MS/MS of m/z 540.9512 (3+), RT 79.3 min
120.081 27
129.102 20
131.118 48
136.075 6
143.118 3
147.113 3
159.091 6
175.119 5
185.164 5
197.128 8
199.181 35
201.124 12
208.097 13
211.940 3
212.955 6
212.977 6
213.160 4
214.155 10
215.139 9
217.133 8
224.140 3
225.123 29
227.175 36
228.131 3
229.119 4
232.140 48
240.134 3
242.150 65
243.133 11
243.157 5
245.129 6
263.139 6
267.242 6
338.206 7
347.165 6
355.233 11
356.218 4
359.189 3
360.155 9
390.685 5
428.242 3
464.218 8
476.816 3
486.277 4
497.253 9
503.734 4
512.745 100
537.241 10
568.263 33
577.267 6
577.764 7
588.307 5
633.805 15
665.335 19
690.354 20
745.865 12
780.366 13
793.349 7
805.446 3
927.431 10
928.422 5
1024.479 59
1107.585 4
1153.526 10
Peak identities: imm F at 120.081, imm W at 159.091, y1 at 175.119, LL-CO internal at 199.181, a2 at 214.155, LE-CO internal at 215.139, PF-CO internal at 217.133, b2-H2O at 224.140, b2-NH3 at 225.123, LL internal at 227.175, y2 at 232.140, b2 at 242.150, LE internal at 243.133, PF internal at 245.129, b3-NH3 at 338.206, y3 at 347.165, b3 at 355.233, LLE internal at 356.218, PFD internal at 360.155, y6++ at 390.685, y7++ at 464.218, y8++ at 512.745, y4 at 537.241, y9-H2O++ at 568.263, y9++ at 577.267, y9++ 13C at 577.764, y10++ at 633.805, y5 at 665.335, y11++ at 690.354, y12-NH3++ at 745.865, y6 at 780.366, PFDKW(+3.99)D internal at 793.349, y7 at 927.431, y8 at 1024.479, y9 at 1153.526
Putative IDs: {"LQLLEPFDKW(+3.99)DGR": 0.90}
Mods: oxidation to kynurenine on W10; Molecular formula: C74H113N19O22; Backbone bonds with an ion: 11 of 12; Species: Bos taurus; Measured neutral mass: 1619.832 Da; Order not shown by the fragments: L1-Q2

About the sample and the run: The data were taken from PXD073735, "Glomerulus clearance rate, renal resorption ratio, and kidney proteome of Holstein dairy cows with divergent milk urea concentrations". Sampled organism(s): Bos taurus. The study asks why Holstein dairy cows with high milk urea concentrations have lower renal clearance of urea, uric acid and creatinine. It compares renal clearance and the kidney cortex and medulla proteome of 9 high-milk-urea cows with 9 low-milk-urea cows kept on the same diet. The sample: strain: German Holstein; material: kidney cortex and medulla; medium: total mixed ration, 15% crude protein. Proteins were cut into peptides with trypsin. Instrument | Q Exactive HF.